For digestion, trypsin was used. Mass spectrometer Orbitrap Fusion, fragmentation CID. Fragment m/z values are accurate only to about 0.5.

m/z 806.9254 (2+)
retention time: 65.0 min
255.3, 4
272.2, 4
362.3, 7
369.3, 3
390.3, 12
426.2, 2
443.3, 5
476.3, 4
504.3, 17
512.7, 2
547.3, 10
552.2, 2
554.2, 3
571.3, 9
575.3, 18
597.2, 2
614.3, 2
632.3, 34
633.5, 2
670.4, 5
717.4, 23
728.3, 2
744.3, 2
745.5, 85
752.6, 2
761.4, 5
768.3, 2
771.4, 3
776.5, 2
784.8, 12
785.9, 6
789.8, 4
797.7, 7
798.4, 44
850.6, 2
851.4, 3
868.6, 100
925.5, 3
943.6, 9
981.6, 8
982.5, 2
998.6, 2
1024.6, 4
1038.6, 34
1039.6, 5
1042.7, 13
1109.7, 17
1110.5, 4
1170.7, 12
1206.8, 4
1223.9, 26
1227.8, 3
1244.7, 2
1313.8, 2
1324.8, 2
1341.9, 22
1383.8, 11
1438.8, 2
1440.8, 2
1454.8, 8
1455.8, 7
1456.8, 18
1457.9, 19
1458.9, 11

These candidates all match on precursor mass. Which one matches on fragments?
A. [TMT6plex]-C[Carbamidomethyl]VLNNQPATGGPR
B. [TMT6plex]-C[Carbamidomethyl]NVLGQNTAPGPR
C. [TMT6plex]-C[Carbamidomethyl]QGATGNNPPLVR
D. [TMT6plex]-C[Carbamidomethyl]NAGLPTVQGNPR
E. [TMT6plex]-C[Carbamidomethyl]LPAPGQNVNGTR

Select D ([TMT6plex]-C[Carbamidomethyl]NAGLPTVQGNPR).

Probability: 99%
Fragment assignments: 255.3: y2-NH3, 272.2: y2, 362.3: a1, 369.3: y3-NH3, 390.3: b1, 443.3: y4, 476.3: a2, 504.3: b2, 547.3: a3, 571.3: y5, 575.3: b3, 614.3: b4-H2O, 632.3: b4, 670.4: y6, 717.4: a5, 745.5: b5, 771.4: y7, 798.4: parent-H2O²⁺, 850.6: y8-H2O, 868.6: y8, 925.5: b7-H2O, 943.6: b7, 981.6: y9, 982.5: y9 M+1, 1024.6: b8-H2O, 1038.6: y10, 1039.6: y10 M+1, 1042.7: b8, 1109.7: y11, 1110.5: y11 M+1, 1170.7: b9, 1206.8: y12-NH3, 1223.9: y12, 1227.8: b10, 1324.8: b11-NH3, 1341.9: b11, 1438.8: b12